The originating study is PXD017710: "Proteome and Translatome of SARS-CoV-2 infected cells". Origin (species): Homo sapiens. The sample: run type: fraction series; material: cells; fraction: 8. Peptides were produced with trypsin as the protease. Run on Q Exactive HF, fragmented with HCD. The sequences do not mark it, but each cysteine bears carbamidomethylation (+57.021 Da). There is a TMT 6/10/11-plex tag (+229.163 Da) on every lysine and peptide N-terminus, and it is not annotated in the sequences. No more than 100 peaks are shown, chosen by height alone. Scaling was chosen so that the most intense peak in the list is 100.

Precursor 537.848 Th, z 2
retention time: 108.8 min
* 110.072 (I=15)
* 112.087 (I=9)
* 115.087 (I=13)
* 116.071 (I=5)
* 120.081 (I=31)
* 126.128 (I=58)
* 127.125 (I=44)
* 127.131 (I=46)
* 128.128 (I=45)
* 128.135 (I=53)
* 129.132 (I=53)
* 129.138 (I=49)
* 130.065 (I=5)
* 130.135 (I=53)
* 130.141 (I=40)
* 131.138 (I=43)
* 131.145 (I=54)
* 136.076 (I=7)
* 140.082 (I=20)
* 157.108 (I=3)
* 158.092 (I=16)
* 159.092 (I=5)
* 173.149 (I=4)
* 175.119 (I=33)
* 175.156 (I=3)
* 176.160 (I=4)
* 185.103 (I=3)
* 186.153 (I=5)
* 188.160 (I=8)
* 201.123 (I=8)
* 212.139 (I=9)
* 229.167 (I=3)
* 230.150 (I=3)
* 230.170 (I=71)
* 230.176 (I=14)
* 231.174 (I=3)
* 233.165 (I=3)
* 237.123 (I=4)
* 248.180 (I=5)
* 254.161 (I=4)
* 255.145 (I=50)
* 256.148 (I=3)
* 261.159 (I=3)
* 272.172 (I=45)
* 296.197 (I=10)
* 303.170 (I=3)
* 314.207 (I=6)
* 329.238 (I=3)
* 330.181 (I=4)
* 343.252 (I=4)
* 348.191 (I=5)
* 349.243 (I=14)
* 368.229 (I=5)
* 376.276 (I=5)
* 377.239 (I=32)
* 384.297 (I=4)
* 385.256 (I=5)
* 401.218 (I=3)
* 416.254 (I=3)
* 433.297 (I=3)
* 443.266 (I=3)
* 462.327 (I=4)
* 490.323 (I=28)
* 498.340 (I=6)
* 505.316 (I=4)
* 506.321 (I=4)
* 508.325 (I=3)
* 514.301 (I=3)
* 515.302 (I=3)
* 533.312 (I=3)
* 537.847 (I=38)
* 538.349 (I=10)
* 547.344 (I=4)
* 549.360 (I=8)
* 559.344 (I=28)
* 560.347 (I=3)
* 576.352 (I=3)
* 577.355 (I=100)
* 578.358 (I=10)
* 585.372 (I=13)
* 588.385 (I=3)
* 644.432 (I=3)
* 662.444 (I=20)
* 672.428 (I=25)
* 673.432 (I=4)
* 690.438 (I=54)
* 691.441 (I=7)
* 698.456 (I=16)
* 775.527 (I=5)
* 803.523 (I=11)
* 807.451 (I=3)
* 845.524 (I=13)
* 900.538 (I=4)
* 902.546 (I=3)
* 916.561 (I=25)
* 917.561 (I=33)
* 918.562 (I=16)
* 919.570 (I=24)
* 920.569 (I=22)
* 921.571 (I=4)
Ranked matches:
1) FLSLIPR, 99%
Mods: only the fixed ones; Theoretical neutral mass: 1073.6800 Da; Bonds covered: 6 of 6; Protein match: FHF complex subunit HOOK-interacting protein 1B (FHIP1B, Q8N612); Observed mass: 1073.681 Da; Stretches of unproven order: none
Fragment annotation: 577.355 [b3]; 230.170 [cleaved tag]; 126.128 [reporter]; 131.145 [reporter]; 690.438 [b4]; 130.135 [reporter]; 129.132 [reporter]; 128.135 [reporter]; 255.145 [y2-NH3]; 129.138 [reporter]; 127.131 [reporter]; 128.128 [reporter]; 272.172 [y2]; 127.125 [reporter]; 131.138 [reporter]; 130.141 [reporter]; 537.847 [prec^2]; 175.119 [y1]; 377.239 [b1]; 120.081 [imm. F]; 490.323 [b2]; 559.344 [b3-H2O]; 672.428 [b4-H2O]; 662.444 [a4]; 158.092 [y1-NH3]; 698.456 [y6]; 349.243 [a1]; 585.372 [y5]; 803.523 [b5]; 578.358 [b3 M+1]; 296.197 [internal LSL-H2O]; 538.349 [prec^2 M+1]; 112.087 [imm. R-NH3]; 549.360 [a3]; 201.123 [internal LS]; 691.441 [b4 M+1]; 498.340 [y4]; 314.207 [internal LSL]; 385.256 [y3]; 368.229 [y3-NH3]; 775.527 [a5]; 462.327 [a2]; 673.432 [b4-H2O M+1]; 254.161 [y2-H2O]; 231.174 [cleaved tag M+1]; 157.108 [y1-H2O]; 560.347 [b3-H2O M+1]; 256.148 [y2-NH3 M+1]